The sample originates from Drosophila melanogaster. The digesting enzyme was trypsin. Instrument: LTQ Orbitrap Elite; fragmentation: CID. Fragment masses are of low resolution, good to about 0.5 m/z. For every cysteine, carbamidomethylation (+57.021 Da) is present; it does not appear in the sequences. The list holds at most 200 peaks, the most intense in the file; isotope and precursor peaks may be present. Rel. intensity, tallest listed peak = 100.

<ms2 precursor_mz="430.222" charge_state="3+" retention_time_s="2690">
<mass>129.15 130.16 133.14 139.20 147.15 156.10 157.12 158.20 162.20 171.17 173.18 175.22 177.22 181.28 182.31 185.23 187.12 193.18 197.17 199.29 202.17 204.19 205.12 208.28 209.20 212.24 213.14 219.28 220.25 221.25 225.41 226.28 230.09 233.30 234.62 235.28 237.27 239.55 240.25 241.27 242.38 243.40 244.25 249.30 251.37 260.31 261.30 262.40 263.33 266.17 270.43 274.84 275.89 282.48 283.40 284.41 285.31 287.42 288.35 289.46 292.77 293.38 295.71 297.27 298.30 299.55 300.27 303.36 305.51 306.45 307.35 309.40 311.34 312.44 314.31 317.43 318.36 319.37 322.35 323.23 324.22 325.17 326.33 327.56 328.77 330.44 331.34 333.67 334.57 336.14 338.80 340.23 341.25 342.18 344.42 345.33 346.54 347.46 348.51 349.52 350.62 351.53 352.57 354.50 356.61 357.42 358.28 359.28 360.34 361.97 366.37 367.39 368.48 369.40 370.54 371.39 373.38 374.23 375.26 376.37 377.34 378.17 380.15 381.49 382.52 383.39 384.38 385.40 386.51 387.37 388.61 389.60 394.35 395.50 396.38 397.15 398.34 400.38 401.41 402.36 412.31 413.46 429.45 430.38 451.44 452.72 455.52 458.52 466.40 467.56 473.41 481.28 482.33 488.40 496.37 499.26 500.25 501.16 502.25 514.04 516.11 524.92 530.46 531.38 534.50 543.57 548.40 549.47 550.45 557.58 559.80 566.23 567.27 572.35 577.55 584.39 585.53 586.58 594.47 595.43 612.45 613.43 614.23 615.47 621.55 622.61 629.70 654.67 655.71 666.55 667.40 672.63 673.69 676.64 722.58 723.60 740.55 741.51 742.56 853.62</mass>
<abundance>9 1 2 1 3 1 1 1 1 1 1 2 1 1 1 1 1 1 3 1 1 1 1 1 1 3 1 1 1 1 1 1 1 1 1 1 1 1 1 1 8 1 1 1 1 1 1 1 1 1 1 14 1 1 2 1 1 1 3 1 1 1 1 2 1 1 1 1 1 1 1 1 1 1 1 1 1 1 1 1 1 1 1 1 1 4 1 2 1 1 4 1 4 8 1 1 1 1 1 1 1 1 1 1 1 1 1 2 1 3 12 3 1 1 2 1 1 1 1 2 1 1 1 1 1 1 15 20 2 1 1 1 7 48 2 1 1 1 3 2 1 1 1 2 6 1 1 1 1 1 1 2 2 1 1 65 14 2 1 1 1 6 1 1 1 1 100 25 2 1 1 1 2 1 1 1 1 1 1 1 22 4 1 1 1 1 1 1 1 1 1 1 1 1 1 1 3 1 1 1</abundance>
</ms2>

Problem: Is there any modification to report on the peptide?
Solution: Yes. Modification list: cyclisation to pyroglutamate on the N-terminus.

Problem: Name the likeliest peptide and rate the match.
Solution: (pyro)-QEGSDLKPYLR
Certainty: 0.99

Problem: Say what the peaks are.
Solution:
274.84 y4++
288.35 y2
338.80 y5++
385.40 b4
386.51 b4 13C
395.50 y6++
451.44 y3
524.92 y9++
548.40 y4
549.47 y4 13C
613.43 b6
614.23 b6 13C

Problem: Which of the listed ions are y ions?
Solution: y2, y3, y4, y5, y6 and y9.

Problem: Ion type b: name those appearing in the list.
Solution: b4 and b6.

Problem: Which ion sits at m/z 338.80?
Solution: m/z 338.80 represents y5++, namely the last 5 residues (KPYLR), charge 2+.

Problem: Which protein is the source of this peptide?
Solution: Protein timeless (tim, P49021), residues 671 to 681.